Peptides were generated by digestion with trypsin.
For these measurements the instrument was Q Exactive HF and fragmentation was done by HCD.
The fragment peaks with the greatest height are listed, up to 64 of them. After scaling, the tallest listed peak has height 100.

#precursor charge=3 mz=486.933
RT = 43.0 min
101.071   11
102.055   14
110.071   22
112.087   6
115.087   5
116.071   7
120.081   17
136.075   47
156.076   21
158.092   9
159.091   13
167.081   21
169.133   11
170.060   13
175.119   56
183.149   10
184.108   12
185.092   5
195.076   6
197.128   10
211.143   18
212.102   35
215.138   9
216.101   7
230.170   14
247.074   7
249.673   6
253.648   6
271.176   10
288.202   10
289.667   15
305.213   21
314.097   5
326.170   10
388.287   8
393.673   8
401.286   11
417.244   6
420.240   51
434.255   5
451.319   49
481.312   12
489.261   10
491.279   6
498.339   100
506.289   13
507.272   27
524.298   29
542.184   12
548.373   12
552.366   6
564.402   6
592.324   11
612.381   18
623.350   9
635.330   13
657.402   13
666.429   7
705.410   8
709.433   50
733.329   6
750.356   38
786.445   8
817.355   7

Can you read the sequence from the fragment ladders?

The precursor ion at m/z 486.933 carries charge 3+, so its neutral mass is 1457.777 Da.

We read the y series from the C-terminus, starting from water plus a proton (19.018):
y1 175.119: +156.101 = R
y2 288.202: +113.083 = L/I
y3 401.286: +113.084 = L/I
y4 498.339: +97.053 = P
y5 612.381: +114.042 = N
y6 709.433: +97.052 = P
Subtract the last y ion from the whole peptide (MH+): 749.35 = a gap, left open

b-ion series, N-terminus onward, starting at 1.007 (a proton):
b1 420.240: +419.233 = D with the terminal +304.21
b2 507.272: +87.032 = S
b3 635.330: +128.058 = Q
b4 750.356: +115.026 = D

We match the spectrum to [TMTpro]-DSQDPNPLIR, calculated mass 1457.780 Da. These steps cannot tell L from I.

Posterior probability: 99%
Interpreted peaks:
- immonium Q, 101.071
- immonium R-17, 112.087
- y1-17, 158.092
- y1, 175.119
- internal PL-28, 183.149
- internal PN-28, 184.108
- internal PL, 211.143
- internal PN, 212.102
- y4^2, 249.673
- y2-17, 271.176
- y2, 288.202
- whole tag, 305.213
- y3, 401.286
- b1, 420.240
- y4-17, 481.312
- b2-18, 489.261
- y4, 498.339
- b2, 507.272
- y5, 612.381
- b3, 635.330
- y6, 709.433
- b4-17, 733.329
- b4, 750.356